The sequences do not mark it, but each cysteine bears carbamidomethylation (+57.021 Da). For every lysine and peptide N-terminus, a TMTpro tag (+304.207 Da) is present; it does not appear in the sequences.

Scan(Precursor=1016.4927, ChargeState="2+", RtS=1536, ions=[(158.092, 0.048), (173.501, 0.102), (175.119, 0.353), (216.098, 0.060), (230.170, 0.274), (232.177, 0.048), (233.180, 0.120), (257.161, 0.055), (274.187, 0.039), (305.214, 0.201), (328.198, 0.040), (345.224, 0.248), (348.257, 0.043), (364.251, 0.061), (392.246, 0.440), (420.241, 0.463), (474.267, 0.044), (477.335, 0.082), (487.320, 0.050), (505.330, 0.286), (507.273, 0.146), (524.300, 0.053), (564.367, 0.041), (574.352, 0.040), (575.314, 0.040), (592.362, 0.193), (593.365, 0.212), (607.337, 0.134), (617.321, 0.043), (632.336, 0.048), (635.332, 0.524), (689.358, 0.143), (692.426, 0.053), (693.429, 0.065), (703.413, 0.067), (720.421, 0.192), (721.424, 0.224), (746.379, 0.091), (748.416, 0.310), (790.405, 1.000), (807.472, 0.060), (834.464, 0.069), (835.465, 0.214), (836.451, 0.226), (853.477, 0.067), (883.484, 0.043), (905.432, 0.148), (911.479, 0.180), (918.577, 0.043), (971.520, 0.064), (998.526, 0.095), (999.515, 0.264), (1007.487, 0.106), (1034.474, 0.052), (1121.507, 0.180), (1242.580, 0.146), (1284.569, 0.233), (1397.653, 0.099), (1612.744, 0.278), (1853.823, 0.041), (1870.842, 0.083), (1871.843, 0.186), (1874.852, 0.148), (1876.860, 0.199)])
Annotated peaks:
158.09	y1-NH3
175.12	y1
216.10	int SQ
257.16	y2-NH3
274.19	y2
305.21	whole tag
328.20	y3-NH3
345.22	y3
392.25	a1
420.24	b1
474.27	y4
507.27	b2
575.31	y5
607.34	a3
617.32	b3-H2O
632.34	y6
635.33	b3
689.36	y7
720.42	a4
748.42	b4
790.41	y8
883.48	a5
905.43	y9
911.48	b5
1007.49	prec-H2O^2
1034.47	y10
1121.51	y11
1242.58	b8
1284.57	y12
1397.65	y13
1612.74	y15
Shortlist: {"DSQIYSEDTGGTEAVR": "almost certain, 99%"}
Mods: only the fixed ones
Elemental formula: C78[13C]7H135N21[15N]2O34
Calculated monoisotopic mass: 2030.9717 Da
Mass error: -0.4 ppm
Cleavages seen: 15 of 15
Taxon: Rattus norvegicus
Neutral mass: 2030.971 Da

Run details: Material from Rattus norvegicus was analysed. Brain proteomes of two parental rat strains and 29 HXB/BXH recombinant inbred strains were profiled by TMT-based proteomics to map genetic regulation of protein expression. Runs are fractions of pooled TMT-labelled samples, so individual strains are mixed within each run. The sample: material: whole brain. Digest: trypsin. Mass spectrometer Orbitrap Fusion, fragmentation HCD.